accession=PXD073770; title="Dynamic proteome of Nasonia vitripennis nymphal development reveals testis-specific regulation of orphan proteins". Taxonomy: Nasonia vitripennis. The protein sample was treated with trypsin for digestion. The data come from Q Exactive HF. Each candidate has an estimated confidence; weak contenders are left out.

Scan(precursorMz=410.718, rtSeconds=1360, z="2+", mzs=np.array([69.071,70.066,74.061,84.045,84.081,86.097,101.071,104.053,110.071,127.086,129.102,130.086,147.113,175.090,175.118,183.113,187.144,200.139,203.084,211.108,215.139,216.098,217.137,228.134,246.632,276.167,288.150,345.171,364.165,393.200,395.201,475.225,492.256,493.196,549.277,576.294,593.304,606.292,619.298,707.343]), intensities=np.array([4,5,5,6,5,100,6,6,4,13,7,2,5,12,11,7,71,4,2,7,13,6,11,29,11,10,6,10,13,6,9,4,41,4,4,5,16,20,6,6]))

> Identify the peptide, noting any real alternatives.
INTPGYR (prob. 99%)

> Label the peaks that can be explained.
- y1, 175.118
- y3, 395.201
- y4, 492.256
- y4++, 246.632
- y5, 593.304
- y6, 707.343
- b2, 228.134
- y4-NH3, 475.225
- y5-H2O++, 288.150
- y6-H2O++, 345.171
- b2-NH3, 211.108
- a2, 200.139
- internal-NT, 216.098
- immonium P, 70.066
- immonium T, 74.061
- immonium L/I, 86.097

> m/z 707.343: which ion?
For m/z 707.343, the assignment is y6: the last 6 residues (NTPGYR), charge 1+.

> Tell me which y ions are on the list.
y1, y3, y4, y5 and y6.

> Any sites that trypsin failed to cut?
Zero missed sites.

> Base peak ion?
That peak, m/z 86.097, is immonium L/I: the immonium ion of leucine or isoleucine.